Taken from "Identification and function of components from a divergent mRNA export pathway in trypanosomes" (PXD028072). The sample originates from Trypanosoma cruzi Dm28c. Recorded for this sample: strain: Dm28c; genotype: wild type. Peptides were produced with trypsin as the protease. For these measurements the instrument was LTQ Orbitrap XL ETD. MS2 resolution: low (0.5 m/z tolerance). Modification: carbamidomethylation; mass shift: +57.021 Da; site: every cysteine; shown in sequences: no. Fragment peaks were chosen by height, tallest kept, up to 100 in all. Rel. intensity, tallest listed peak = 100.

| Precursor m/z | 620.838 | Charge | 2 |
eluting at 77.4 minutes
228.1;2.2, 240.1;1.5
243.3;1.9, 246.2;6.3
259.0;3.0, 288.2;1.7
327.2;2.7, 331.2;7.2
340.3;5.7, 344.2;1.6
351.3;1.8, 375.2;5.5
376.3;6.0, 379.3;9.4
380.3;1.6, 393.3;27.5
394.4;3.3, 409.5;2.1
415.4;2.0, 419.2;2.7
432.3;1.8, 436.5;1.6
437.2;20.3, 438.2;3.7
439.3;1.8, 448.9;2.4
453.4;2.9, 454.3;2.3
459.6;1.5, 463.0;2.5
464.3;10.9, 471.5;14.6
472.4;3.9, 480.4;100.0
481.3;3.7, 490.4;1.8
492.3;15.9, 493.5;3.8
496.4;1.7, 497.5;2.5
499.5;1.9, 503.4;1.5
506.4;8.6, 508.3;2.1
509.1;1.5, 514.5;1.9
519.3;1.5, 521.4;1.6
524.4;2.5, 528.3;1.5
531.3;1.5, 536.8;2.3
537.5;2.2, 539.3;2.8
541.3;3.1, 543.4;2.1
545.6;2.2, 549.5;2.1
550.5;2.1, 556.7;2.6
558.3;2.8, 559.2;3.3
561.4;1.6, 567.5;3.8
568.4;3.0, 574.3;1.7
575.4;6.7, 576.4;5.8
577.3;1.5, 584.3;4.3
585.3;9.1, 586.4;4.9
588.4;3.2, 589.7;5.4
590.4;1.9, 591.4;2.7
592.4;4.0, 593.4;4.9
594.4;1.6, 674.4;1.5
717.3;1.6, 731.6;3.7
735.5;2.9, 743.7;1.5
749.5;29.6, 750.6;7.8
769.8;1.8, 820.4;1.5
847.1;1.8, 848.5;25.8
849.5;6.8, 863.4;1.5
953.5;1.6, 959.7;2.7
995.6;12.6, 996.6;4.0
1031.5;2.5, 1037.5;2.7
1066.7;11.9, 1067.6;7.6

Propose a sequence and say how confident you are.
[Gln->pyro-Glu]-QGLPLENIFAR (99%)

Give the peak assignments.
480.4 y8^2+ | 749.5 y6 | 393.3 y3 | 848.5 b8 | 492.3 b5 | 471.5 y8-H2O^2+ | 995.6 b9 | 1066.7 b10 | 464.3 a5 | 379.3 b4 | 506.4 y4 | 750.6 y6 isotope | 1067.6 b10 isotope | 849.5 b8 isotope | 246.2 y2 | 376.3 y3-NH3 | 996.6 b9 isotope | 493.5 b5 isotope | 394.4 y3 isotope | 735.5 b7 | 959.7 y8 | 380.3 b4 isotope